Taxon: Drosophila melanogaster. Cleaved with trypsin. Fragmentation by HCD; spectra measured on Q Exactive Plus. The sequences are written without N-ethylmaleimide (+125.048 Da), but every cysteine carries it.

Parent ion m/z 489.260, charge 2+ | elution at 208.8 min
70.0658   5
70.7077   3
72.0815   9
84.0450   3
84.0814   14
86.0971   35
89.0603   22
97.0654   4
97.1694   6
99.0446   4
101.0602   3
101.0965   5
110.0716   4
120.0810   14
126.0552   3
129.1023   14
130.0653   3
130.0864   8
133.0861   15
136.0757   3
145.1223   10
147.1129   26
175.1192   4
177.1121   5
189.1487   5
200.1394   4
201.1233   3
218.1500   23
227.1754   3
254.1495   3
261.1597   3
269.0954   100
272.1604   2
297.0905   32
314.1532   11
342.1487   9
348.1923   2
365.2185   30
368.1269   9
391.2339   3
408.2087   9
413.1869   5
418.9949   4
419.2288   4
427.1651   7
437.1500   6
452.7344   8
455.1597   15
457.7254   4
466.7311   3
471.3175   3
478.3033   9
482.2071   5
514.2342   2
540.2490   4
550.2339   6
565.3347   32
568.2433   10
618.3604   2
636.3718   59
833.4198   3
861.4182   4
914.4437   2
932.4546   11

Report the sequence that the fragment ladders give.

Precursor (2+) at m/z 489.260: neutral mass 976.505 Da.

The y ladder begins at 19.018 (water plus a proton) and is read from the C-terminus:
y1 147.1129: +128.0951 = K
y2 218.1500: +71.0371 = A
y3 365.2185: +147.0685 = F
y4 478.3033: +113.0848 = L/I
y5 565.3347: +87.0314 = S
y6 636.3718: +71.0371 = A
From the last y ion to the intact peptide (MH+): 341.14 = maybe C(+125.05) + L/I; order not shown

From the N-terminus, the b series, with one proton (1.007) as its origin:
b2 342.1487: +341.1414 = maybe C(+125.05) + L/I; order not shown
b3 413.1869: +71.0382 = A

So far the sequence reads {341.1414}ASLFAK, with masses in place of the unread parts. Read L as L or I.

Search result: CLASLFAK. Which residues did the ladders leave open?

341.1414: C[Nethylmaleimide]L, 341.141 by calculation
Its calculated mass is 976.505 Da, and the precursor gives 976.505.

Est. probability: 99%
Marked peaks: 147.1129 = y1 +K; 218.1500 = y2 +A; 365.2185 = y3 +F; 478.3033 = y4 +L; 565.3347 = y5 +S; 636.3718 = y6 +A; 342.1487 = b2 +CL; 413.1869 = b3 +A; 129.1023 = y1-H2O; 130.0864 = y1-NH3; 200.1394 = y2-H2O; 201.1233 = y2-NH3; 348.1923 = y3-NH3; 618.3604 = y6-H2O; 482.2071 = b4-H2O; 314.1532 = a2; 254.1495 = internal-LAS-H2O; 272.1604 = internal-LAS; 419.2288 = internal-ASLF; 84.0814 = immonium K-NH3; 86.0971 = immonium L/I; 120.0810 = immonium F